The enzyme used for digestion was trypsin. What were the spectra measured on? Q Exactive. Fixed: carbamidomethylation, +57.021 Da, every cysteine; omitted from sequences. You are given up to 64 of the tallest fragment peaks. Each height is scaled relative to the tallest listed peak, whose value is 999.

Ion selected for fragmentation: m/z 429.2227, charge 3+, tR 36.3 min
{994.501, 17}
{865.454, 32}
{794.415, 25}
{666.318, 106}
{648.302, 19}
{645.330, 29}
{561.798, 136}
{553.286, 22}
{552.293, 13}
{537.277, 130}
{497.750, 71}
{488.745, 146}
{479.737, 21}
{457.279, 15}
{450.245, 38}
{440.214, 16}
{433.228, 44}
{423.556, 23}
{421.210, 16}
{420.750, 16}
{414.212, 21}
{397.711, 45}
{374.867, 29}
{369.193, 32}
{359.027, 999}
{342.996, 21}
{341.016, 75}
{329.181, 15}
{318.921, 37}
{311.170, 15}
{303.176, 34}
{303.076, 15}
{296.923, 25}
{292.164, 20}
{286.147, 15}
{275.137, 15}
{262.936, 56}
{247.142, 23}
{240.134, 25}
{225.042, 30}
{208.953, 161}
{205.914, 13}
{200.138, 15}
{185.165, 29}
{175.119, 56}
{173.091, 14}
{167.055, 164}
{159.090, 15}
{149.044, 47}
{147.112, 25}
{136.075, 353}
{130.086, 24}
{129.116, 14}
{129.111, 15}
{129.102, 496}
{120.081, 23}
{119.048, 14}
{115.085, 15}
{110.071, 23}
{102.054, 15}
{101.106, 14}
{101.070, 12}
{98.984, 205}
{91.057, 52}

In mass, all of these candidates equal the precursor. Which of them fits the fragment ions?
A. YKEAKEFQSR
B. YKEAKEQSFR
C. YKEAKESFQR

The answer is C.

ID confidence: secure, 99%
Peaks accounted for:
Imm-Q: 101.070
Imm-K: 101.106
Imm-E: 102.054
Imm-F: 120.081
Imm-Y: 136.075
y1+: 175.119
b2-NH3+: 275.137
y2-NH3+: 286.147
b2+: 292.164
y2+: 303.176
KEA-H2O internal: 311.170
KEA internal: 329.181
y9+++: 374.867
y6++: 397.711
b3+: 421.210
y7++: 433.228
y3+: 450.245
KEAK internal: 457.279
y8-H2O++: 488.745
y8++: 497.750
y4+: 537.277
y9-NH3++: 553.286
y9++: 561.798
y5-H2O+: 648.302
y5+: 666.318
y6+: 794.415
y7+: 865.454
y8+: 994.501